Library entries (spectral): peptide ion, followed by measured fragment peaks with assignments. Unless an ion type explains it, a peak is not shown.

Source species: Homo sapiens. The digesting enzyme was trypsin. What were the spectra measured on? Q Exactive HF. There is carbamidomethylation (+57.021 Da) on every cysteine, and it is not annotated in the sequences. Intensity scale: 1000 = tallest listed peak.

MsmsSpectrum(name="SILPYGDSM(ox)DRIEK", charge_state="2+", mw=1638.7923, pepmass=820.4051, mz_values=[129.1028, 130.0870, 136.0762, 147.1131, 173.1289, 183.1484, 201.1239, 211.1452, 233.1293, 258.1442, 261.1238, 276.1572, 314.2085, 318.1465, 433.1719, 545.3414, 583.2817, 615.2773, 631.8056, 654.8011, 655.2980, 663.8055, 688.3495, 720.3474, 788.4015, 811.4023, 830.4384, 894.4404, 1002.4865, 1009.4661, 1066.4868, 1165.5558, 1229.5547, 1262.6046, 1326.6045], intensity_values=[191, 52, 116, 124, 813, 40, 1000, 50, 316, 36, 124, 45, 122, 46, 81, 127, 50, 99, 457, 81, 83, 861, 110, 187, 48, 37, 111, 148, 191, 52, 290, 131, 192, 575, 581], annotation=["y1-H2O", "y1-NH3", "imm(Y)", "y1", "a2", "internal LP-CO", "b2", "internal LP", "internal PY-CO", "y2-H2O", "internal PY", "y2", "b3", "internal PYG", "internal PYGD", "y4", "y10-CH4SO++", "y10++", "y11-CH4SO++", "y11-H2O++", "y11-NH3++", "y11++", "y12-CH4SO++", "y12++", "precursor-CH4SO++", "precursor-H2O++", "y7-CH4SO", "y7", "y9-CH4SO", "y8", "y9", "y10-CH4SO", "y10", "y11-CH4SO", "y11"])
Reliability: almost certain

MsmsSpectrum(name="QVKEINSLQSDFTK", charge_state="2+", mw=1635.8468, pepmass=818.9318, mz_values=[120.0811, 129.1026, 130.0865, 147.1132, 200.1398, 210.1255, 228.1337, 248.1613, 338.2183, 395.2295, 467.2635, 468.2468, 485.2675, 510.2548, 581.3338, 597.2881, 705.3678, 725.3482, 809.9297, 838.4338, 925.4720, 1039.5067, 1152.5941, 1224.6321, 1225.6024, 1263.6367, 1281.6361, 1409.7307], intensity_values=[218, 1000, 154, 301, 458, 141, 144, 274, 88, 202, 102, 257, 94, 89, 109, 228, 229, 169, 529, 118, 202, 480, 362, 94, 91, 100, 413, 326], annotation=["imm(F)", "y1-H2O", "y1-NH3", "y1", "a2", "b2-H2O", "b2", "y2", "b3-H2O", "y3", "b4-H2O", "b4-NH3", "b4", "y4", "b5-NH3", "y5", "y12++", "y6", "precursor-H2O++", "y7", "y8", "y9", "y10", "b11-H2O", "b11-NH3", "y11-H2O", "y11", "y12"])
Reliability: almost certain

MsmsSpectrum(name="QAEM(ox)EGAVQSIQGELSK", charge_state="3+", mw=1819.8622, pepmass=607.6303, mz_values=[129.1026, 130.0866, 147.1131, 234.1454, 347.2305, 348.1233, 533.2949, 643.3401, 645.2186, 661.3547, 715.2647, 716.2560, 733.2783, 774.4373, 861.4717, 972.5085, 989.5254], intensity_values=[1000, 233, 535, 172, 119, 961, 259, 108, 122, 282, 157, 98, 272, 183, 352, 176, 103], annotation=["y1-H2O", "y1-NH3", "y1", "y2", "y3", "internal AEM(ox)", "y5", "y6-H2O", "b6-NH3", "y6", "b7-H2O", "b7-NH3", "b7", "y7", "y8", "y9-NH3", "y9"])
Reliability: almost certain

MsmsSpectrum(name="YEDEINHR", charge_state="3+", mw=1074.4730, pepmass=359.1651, mz_values=[110.0716, 112.0872, 136.0761, 158.0930, 175.1195, 213.6147, 217.0825, 227.0680, 245.0775, 252.1092, 265.1192, 270.1563, 312.1794, 325.6733, 409.1958, 426.2220, 447.7082, 522.2844, 539.3065, 668.3492, 783.3776], intensity_values=[153, 48, 1000, 54, 399, 25, 77, 55, 74, 24, 65, 24, 100, 48, 57, 213, 34, 24, 111, 59, 41], annotation=["imm(H)", "imm(R-NH3)", "imm(Y)", "y1-NH3", "y1", "y3++", "internal ED-CO", "internal ED-H2O", "internal ED", "internal NH", "a2", "y4++", "y2", "y5-H2O++", "y3-NH3", "y3", "y7-H2O++", "y4-NH3", "y4", "y5", "y6"])
Reliability: almost certain